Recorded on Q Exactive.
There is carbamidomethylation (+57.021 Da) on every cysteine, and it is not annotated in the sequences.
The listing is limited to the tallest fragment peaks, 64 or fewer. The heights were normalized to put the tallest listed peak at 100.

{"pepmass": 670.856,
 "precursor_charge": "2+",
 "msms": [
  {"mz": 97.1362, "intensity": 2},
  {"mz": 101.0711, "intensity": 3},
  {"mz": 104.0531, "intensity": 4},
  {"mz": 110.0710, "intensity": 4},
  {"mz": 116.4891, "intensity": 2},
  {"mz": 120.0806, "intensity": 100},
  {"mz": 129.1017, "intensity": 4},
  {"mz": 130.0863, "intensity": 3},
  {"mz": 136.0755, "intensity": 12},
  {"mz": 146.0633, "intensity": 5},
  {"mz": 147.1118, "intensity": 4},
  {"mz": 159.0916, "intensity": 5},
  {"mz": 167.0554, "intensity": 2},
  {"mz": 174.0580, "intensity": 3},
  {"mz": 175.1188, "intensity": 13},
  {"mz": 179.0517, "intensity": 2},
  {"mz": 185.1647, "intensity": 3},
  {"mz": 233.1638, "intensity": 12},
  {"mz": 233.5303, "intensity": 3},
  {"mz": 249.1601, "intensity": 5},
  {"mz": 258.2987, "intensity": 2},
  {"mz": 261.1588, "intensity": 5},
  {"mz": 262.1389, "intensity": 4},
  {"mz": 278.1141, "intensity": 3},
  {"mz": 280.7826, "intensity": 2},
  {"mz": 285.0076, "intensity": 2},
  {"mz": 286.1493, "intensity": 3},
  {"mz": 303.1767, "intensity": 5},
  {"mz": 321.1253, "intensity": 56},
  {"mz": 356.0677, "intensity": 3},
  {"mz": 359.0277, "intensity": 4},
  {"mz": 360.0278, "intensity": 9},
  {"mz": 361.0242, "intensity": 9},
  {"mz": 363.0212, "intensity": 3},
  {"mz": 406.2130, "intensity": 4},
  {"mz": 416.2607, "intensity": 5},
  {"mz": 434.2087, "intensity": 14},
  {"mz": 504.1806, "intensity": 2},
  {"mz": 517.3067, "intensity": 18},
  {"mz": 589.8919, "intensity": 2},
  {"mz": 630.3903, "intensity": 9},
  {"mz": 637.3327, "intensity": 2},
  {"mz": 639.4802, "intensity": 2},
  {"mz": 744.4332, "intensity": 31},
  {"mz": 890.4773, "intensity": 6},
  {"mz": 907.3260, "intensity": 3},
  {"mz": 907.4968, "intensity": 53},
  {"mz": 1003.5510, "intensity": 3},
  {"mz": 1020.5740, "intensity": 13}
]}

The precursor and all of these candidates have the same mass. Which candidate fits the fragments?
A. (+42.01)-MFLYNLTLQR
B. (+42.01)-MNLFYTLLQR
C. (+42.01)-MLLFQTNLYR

A fits best. How many b and y ions match? 11 for A, 5 for B and 4 for C.

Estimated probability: 0.99
Peak labels: 175.1188 is y1, 303.1767 is y2, 416.2607 is y3, 517.3067 is y4, 630.3903 is y5, 744.4332 is y6, 907.4968 is y7, 1020.5740 is y8, 174.0580 is b1, 321.1253 is b2, 434.2087 is b3, 286.1493 is y2-NH3, 890.4773 is y7-NH3, 1003.5510 is y8-NH3, 146.0633 is a1, 406.2130 is a3, 233.1638 is FL-CO internal, 261.1588 is FL internal, 278.1141 is YN internal, 101.0711 is imm Q, 104.0531 is imm M, 120.0806 is imm F, 136.0755 is imm Y